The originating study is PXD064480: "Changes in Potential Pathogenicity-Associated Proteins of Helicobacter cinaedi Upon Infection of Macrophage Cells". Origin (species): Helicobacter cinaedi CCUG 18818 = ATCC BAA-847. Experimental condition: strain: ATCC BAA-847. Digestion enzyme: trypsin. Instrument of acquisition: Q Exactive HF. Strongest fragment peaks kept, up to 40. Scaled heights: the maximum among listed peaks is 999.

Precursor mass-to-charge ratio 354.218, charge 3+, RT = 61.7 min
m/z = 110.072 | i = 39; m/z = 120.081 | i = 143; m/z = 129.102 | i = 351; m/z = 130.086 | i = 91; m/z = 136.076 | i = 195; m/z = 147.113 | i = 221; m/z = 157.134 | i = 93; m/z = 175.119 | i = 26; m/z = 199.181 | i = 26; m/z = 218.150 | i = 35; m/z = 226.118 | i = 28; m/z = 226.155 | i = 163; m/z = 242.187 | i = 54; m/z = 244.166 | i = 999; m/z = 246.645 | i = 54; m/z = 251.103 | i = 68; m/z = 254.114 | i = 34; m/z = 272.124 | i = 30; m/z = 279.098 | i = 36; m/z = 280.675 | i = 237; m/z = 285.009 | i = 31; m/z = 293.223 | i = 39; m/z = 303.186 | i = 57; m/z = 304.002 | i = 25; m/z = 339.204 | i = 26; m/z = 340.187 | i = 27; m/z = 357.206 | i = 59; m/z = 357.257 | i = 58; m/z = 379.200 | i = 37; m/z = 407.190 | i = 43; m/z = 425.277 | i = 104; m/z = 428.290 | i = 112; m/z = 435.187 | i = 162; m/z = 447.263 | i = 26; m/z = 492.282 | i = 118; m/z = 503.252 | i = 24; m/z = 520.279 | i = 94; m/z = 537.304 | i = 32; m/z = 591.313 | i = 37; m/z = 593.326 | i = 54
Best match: LKDYIAIPK, 99%
Modified residues: none
Formula: C51H85N11O13
Calculated mass: 1059.6328 Da
Share of listed intensity explained: 64%
Backbone bonds with an ion: 5 of 8
Measured neutral mass: 1059.632 Da
Identified fragments: 129.102 y1-H2O, 130.086 y1-NH3, 136.076 Y immonium, 147.113 y1, 226.155 y2-H2O, 242.187 b2, 244.166 y2, 251.103 int(DY-CO), 279.098 int(DY), 339.204 b3-H2O, 340.187 b3-NH3, 407.190 int(KDY), 428.290 y4, 492.282 a4, 503.252 b4-NH3, 520.279 b4